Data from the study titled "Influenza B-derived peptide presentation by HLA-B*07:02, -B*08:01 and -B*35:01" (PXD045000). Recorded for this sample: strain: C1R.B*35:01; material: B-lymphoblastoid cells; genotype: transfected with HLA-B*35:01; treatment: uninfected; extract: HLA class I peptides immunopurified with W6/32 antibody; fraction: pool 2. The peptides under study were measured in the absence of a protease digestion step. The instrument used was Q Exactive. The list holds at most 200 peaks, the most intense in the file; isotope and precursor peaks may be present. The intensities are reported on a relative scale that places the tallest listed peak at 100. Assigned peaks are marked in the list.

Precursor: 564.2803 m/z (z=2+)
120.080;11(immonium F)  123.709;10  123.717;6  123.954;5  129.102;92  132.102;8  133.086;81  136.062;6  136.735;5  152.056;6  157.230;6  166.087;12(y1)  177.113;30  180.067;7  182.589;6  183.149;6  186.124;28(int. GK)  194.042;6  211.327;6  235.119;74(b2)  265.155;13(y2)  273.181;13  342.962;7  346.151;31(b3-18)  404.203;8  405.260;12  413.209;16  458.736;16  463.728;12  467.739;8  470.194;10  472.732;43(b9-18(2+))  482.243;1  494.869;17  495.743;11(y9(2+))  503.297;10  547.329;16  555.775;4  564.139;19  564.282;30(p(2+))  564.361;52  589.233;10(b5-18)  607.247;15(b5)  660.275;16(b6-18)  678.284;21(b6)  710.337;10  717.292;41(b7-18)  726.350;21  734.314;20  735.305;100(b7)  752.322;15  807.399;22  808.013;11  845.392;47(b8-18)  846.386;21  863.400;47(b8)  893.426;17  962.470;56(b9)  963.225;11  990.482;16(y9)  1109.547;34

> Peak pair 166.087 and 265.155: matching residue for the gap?
Difference 99.068, in line with valine (V) (residue mass 99.068).

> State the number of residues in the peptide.
Peptide length = 10 residues.

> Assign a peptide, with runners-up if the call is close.
1. HPEQDAGKVF 99%

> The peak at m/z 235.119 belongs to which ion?
What appears at m/z 235.119 is b2, namely the first 2 residues (HP), charge 1+.

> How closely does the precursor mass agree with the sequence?
The expected m/z is 564.2776, making the error +4.7 ppm.